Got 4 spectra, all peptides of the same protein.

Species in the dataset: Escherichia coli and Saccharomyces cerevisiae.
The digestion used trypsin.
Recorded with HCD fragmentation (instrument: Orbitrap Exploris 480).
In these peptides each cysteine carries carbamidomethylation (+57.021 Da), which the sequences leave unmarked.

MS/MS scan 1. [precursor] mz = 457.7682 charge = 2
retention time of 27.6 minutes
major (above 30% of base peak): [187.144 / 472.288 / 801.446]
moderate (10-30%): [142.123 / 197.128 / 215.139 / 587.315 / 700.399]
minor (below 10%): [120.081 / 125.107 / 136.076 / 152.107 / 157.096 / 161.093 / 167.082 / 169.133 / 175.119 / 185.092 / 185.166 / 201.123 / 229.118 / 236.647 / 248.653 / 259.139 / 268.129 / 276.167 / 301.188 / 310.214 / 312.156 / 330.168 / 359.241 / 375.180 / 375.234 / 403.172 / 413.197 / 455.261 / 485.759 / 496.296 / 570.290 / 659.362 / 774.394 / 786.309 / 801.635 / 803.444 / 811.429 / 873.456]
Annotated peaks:
- 175.119: y1 +R
- 276.167: y2 +T
- 375.234: y3 +V
- 472.288: y4 +P
- 236.647: y4^2+
- 587.315: y5 +D
- 700.399: y6 +I
- 801.446: y7 +T
- 215.139: b2 +IT
- 259.139: y2-NH3
- 455.261: y4-NH3
- 570.290: y5-NH3
- 197.128: b2-H2O
- 310.214: b3-H2O
- 187.144: a2
- 201.123: VT internal
- 229.118: ID internal
- 312.156: DPV internal
- 330.168: TID internal
Candidate: ITIDPVTR
Estimated confidence: 0.99
Not ruled out: none found

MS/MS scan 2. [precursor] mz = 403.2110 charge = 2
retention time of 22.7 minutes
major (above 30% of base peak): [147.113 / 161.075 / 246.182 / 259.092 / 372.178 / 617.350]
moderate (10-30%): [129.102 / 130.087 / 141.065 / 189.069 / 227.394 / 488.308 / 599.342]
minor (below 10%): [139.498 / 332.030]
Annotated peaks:
- 147.113: y1 +K
- 246.182: y2 +V
- 488.308: y4 +EI
- 617.350: y5 +E
- 189.069: b2 +GM
- 129.102: y1-H2O
- 130.087: y1-NH3
- 599.342: y5-H2O
- 161.075: a2
- 259.092: EE internal
- 372.178: EEI internal
Candidate: GMEEIVK
Estimated confidence: 0.98
Not ruled out: none found

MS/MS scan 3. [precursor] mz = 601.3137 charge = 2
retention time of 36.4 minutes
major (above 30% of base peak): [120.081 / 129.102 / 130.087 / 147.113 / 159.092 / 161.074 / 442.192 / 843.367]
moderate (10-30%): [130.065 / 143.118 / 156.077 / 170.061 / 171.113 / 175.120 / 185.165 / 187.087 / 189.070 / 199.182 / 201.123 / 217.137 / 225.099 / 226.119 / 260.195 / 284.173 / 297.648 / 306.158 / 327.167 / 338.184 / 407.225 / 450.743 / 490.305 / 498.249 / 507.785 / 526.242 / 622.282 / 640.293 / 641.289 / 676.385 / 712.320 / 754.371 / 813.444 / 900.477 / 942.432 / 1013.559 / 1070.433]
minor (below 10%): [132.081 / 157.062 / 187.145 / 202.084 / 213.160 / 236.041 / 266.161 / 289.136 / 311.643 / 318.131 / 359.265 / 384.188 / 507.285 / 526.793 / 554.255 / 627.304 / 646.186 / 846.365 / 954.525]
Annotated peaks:
- 147.113: y1 +K
- 260.195: y2 +I
- 359.265: y3 +V
- 490.305: y4 +M
- 676.385: y5 +W
- 813.444: y6 +H
- 407.225: y6^2+
- 900.477: y7 +S
- 450.743: y7^2+
- 1013.559: y8 +L
- 507.285: y8^2+
- 189.070: b2 +GM
- 526.242: b5 +LSH
- 712.320: b6 +W
- 843.367: b7 +M
- 942.432: b8 +V
- 129.102: y1-H2O
- 130.087: y1-NH3
- 161.074: a2
- 498.249: a5
- 185.165: VI-CO internal
- 201.123: LS internal
- 213.160: VI internal
- 225.099: SH internal
- 338.184: LSH internal
- 554.255: HWMV internal
- 159.092: Imm-W
Candidate: GMLSHWMVIK
Estimated confidence: 0.99
Not ruled out: none found

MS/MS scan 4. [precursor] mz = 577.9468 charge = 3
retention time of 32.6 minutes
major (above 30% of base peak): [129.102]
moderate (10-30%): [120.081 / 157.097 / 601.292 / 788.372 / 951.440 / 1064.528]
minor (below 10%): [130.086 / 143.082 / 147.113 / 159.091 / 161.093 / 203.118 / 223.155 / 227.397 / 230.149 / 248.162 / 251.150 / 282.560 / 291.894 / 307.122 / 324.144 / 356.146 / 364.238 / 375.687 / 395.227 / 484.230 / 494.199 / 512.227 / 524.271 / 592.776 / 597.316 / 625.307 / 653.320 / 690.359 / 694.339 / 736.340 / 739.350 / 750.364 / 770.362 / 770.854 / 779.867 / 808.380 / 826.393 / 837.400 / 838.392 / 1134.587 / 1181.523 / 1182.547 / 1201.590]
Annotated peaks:
- 147.113: y1 +K
- 248.162: y2 +T
- 395.227: y3 +F
- 524.271: y4 +E
- 653.320: y5 +E
- 750.364: y6 +P
- 375.687: y6^2+
- 837.400: y7 +S
- 951.440: y8 +N
- 1064.528: y9 +L
- 1201.590: y10 +H
- 601.292: y10^2+
- 694.339: y11^2+ +W
- 788.372: y13^2+ +ST
- 157.097: b2 +GV
- 130.086: y1-NH3
- 230.149: y2-H2O
- 592.776: y10-NH3^2+
- 736.340: y12-NH3^2+
- 779.867: y13-NH3^2+
- 129.102: a2
- 223.155: HL-CO internal
- 251.150: HL internal
- 324.144: WH internal
- 356.146: PEE internal
- 512.227: STWH internal
- 120.081: Imm-F
- 159.091: Imm-W
Candidate: GVSTWHLNSPEEFTK
Estimated confidence: 0.99
Not ruled out: none found

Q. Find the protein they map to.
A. Hydrogenase-2 large chain (hybC, P0ACE1, Escherichia coli).

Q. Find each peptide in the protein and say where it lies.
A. ITIDPVTR (5-12), GMEEIVK (40-46), GVSTWHLNSPEEFTK (136-150), GMLSHWMVIK (480-489).

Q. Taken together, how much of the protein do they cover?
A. 40 of 567 residues covered (7%).